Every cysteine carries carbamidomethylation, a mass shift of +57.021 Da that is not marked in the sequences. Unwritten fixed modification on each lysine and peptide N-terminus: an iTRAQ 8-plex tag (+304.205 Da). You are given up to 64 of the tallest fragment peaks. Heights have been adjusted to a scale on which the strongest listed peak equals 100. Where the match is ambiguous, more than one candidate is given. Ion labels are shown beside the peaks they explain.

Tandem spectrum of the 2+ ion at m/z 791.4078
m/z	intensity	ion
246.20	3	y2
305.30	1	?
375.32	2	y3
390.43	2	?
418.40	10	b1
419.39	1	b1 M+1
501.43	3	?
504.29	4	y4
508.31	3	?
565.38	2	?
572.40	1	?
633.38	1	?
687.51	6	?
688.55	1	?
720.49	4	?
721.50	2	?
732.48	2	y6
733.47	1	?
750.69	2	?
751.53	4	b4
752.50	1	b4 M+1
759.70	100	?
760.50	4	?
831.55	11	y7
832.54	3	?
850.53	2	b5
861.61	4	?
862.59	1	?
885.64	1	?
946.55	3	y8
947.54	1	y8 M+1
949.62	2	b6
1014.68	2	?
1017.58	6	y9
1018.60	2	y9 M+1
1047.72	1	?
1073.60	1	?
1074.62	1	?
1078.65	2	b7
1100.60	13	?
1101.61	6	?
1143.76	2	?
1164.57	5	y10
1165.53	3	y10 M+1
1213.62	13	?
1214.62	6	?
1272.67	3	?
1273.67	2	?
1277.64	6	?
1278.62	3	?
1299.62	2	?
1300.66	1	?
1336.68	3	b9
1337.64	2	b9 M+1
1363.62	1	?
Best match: LM[+15.9949]ADVVEEEAR
Match probability: 99%
Modifications: oxidation on M2; Calculated mass: 1580.8023 Da; Mass error: -0.8 ppm; Backbone bonds with an ion: 9 of 10; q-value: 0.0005; Observed mass: 1580.801 Da; Order not fixed by the main ion series: A10-R11

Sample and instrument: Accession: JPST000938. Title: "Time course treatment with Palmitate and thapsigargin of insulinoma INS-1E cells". Source organism: Rattus rattus. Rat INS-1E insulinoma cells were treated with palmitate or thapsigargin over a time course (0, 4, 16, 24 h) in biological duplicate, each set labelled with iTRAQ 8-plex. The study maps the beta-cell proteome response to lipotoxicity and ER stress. For digestion, trypsin was used. Instrument used: LTQ Orbitrap Velos. Fragmentation used: CID. Expect fragment mass errors of up to 0.5 m/z.